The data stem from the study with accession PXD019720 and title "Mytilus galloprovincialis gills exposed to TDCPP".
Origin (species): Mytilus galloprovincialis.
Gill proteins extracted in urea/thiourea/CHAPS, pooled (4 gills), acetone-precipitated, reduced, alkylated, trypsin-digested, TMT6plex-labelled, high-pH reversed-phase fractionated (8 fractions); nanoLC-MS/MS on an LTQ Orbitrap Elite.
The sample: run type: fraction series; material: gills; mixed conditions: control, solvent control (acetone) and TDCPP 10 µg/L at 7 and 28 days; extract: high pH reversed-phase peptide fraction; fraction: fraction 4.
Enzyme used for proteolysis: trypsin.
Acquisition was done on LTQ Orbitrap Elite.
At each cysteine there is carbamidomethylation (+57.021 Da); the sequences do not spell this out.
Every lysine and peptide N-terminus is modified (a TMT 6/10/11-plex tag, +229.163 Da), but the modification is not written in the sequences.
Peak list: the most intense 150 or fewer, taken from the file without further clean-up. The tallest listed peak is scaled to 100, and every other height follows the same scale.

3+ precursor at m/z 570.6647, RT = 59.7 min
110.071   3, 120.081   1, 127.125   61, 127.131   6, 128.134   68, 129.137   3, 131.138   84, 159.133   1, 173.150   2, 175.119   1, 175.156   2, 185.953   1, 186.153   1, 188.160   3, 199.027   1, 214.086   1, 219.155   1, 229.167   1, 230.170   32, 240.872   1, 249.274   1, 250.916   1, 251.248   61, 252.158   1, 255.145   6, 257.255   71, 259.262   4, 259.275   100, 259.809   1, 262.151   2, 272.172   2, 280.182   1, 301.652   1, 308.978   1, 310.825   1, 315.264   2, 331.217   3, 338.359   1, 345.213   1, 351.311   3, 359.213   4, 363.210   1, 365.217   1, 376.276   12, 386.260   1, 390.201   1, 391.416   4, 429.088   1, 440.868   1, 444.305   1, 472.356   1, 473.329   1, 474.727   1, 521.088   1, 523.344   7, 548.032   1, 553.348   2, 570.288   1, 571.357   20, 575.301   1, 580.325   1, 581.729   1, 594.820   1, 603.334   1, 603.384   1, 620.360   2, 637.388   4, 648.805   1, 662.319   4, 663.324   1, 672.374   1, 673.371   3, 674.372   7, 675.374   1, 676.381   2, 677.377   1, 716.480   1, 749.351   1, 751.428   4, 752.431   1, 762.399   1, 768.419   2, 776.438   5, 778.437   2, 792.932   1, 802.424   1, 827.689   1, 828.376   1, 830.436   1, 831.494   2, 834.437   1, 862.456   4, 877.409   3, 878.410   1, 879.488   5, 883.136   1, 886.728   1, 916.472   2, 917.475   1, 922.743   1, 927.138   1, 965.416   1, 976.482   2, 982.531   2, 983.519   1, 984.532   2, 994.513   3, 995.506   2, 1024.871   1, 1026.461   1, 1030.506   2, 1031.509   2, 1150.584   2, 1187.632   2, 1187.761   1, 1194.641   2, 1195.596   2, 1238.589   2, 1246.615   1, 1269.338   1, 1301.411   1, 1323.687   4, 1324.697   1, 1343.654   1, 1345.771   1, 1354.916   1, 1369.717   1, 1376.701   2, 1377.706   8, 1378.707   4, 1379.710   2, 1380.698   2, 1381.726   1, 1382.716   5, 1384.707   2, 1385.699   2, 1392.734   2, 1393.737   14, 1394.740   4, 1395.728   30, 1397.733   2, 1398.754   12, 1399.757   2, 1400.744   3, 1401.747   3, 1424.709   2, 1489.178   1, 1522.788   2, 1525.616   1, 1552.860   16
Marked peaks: 376.28 y(1) +K, 523.34 y(2) +F, 637.39 y(3) +N, 751.43 y(4) +N, 879.49 y(5) +Q, 994.51 y(6) +D, 676.38 y(7)²⁺ +K, 359.21 b(1) +E, 716.48 b(2) +K, 831.49 b(3) +D, 1187.63 b(6) +QNN, 620.36 y(3)-NH3, 862.46 y(5)-NH3, 331.22 a(1), 120.08 imm F, 230.17 cleaved tag, 127.13 tag reporter, 127.13 tag reporter, 128.13 tag reporter, 129.14 tag reporter, 131.14 tag reporter, 752.43 y(4)+i
Peptide matches:
1. EKDQNNFK, probable
PTMs: only the fixed ones; Molecular formula: C67[13C]12H127N16[15N]3O22; Theoretical neutral mass: 1708.9717 Da; Error: +0.4 ppm; Bonds covered: 7 of 7; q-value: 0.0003; Organism: Mytilus galloprovincialis; Observed mass: 1708.972 Da; Residues the ladder does not order: none